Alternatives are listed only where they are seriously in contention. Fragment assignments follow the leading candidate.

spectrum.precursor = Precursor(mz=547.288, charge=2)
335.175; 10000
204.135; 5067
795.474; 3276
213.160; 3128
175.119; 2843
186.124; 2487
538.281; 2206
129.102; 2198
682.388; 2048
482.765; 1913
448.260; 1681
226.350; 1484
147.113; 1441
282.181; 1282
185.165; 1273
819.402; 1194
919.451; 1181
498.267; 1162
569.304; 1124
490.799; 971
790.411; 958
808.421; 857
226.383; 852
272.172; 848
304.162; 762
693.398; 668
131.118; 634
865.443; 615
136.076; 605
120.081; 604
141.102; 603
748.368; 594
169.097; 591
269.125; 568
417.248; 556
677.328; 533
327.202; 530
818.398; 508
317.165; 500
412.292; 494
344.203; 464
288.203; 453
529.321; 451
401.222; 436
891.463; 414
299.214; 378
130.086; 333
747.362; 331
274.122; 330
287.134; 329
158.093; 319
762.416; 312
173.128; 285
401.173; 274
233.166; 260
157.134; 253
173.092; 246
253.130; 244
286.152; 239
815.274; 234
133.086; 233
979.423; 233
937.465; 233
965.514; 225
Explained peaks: 175.119 is y1+ | 304.162 is y2+ | 417.248 is y3+ | 693.398 is y5+ | 808.421 is y6+ | 482.765 is y7++ | 286.152 is b2+ | 677.328 is b5+ | 790.411 is b6+ | 919.451 is b7+ | 158.093 is y1-NH3+ | 287.134 is y2-NH3+ | 269.125 is b2-NH3+ | 762.416 is a6+ | 891.463 is a7+ | 538.281 is p-H2O++ | 136.076 is immonium Y
Sequences that fit:
1) ERDYLLER	99%
Modified residues: none
Calculated mass: 1092.5564 Da
From protein: Protein furry homolog-like (FRYL, O94915)
Species: Homo sapiens
Residues whose order the peaks leave open: Y4-L5

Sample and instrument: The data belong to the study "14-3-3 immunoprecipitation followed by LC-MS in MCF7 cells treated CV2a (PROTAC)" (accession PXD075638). The sample originates from Homo sapiens. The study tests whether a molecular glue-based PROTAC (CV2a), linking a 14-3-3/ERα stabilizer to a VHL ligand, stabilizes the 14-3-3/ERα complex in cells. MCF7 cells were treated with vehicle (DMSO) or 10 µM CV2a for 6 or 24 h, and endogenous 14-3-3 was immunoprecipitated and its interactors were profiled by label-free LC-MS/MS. Peptides were generated by digestion with trypsin. The instrument was Orbitrap Exploris 480, and the fragmentation method was HCD.